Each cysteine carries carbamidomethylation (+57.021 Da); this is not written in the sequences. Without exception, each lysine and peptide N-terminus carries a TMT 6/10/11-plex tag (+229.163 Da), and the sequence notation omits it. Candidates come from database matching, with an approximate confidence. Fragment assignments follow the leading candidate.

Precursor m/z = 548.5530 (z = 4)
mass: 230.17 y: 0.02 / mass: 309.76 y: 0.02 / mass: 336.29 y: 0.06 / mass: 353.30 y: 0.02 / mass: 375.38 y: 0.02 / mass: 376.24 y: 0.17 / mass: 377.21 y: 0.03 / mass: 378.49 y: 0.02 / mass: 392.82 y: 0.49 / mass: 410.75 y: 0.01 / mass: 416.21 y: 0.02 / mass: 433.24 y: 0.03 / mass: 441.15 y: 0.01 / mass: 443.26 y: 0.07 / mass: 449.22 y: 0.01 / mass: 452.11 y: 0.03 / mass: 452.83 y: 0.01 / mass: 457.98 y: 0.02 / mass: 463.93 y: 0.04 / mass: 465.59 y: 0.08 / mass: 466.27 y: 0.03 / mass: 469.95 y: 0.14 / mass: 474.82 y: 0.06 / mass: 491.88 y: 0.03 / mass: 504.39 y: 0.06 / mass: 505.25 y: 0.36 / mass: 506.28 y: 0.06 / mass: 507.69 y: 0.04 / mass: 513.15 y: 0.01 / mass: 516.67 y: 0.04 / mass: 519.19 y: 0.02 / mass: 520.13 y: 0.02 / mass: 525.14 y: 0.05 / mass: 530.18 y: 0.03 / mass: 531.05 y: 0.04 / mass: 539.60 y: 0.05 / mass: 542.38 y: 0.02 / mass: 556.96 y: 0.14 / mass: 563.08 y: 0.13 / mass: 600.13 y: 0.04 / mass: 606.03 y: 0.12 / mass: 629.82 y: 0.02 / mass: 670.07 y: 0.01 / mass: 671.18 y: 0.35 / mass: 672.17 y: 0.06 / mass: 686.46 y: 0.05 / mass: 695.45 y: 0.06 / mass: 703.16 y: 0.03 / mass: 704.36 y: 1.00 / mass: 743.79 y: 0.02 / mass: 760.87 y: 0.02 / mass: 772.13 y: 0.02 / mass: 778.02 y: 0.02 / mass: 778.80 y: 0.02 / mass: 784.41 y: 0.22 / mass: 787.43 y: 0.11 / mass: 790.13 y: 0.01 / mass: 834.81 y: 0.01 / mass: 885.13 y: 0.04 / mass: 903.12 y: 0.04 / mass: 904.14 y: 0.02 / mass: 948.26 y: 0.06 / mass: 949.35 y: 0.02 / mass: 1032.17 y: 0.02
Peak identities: 376.24 y1 +K, 505.25 y2 +E, 704.36 y10^2, 760.87 y11^2 +L, 671.18 b5, 784.41 b6 +L, 392.82 b6^2, 629.82 b10^2, 686.46 b11^2 +I, 787.43 b13^2 or y12-H2O^2, 377.21 y1 M+1, 506.28 y2 M+1, 672.17 b5 M+1
First choice: AELGALPDDFIDSLEK
Match confidence: 99%
Molecular formula: C93[13C]8H161N19[15N]2O32
Monoisotopic mass: 2190.1826 Da
Mass error: +0.2 ppm
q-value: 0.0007
Source protein: Neurolysin, mitochondrial (Nln, Q91YP2)
Protein's organism: Mus musculus
Order not fixed by the main ion series: A1-A5, P7-F10, D12-L14

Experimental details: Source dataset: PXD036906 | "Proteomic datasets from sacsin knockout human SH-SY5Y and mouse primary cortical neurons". In terms of species, the sample is from Mus musculus. Protein cleavage by trypsin. Fragmentation = CID. Expect fragment mass errors of up to 0.5 m/z.